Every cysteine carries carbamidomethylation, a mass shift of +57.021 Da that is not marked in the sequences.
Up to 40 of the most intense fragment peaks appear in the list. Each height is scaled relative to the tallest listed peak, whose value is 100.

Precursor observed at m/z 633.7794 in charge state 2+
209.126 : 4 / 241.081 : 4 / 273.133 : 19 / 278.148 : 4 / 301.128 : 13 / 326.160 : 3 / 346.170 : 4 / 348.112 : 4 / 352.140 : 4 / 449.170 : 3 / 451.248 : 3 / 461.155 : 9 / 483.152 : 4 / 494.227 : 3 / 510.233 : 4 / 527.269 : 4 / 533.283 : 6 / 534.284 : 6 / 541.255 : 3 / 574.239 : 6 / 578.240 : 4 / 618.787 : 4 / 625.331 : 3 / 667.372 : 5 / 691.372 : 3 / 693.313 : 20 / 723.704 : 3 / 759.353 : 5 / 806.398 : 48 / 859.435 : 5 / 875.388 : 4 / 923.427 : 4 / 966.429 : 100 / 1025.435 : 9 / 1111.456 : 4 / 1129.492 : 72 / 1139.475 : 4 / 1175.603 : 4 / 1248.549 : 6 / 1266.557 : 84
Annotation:
533.283,y4
693.313,y5
806.398,y6
966.429,y7
1129.492,y8
301.128,b2
461.155,b3
574.239,b4
273.133,a2
1266.557,parent
Candidate: HYCLCWATR - near certain, 99%
Modified residues: only the fixed ones | Elemental formula: C55H79N17O14S2 | Mass error: +0.7 ppm | Bonds covered: 5 of 8 | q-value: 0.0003 | From protein: Leucine carboxyl methyltransferase 1 (Lcmt1, A2RTH5) | Residues: 312-320 | Protein's organism: Mus musculus | Precursor neutral mass: 1265.544 Da | Order not shown by the fragments: W6-R9

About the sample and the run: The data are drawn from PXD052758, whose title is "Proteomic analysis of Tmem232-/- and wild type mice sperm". Derived from Mus musculus. The sample: material: sperm from caudal epididymis; time: 8 weeks old; multiplexed genotypes: Tmem232 knockout and wild type. The enzyme used for digestion was trypsin. The peptides were measured on timsTOF Pro. The software merged each recognised isotope cluster into one peak at charge 1.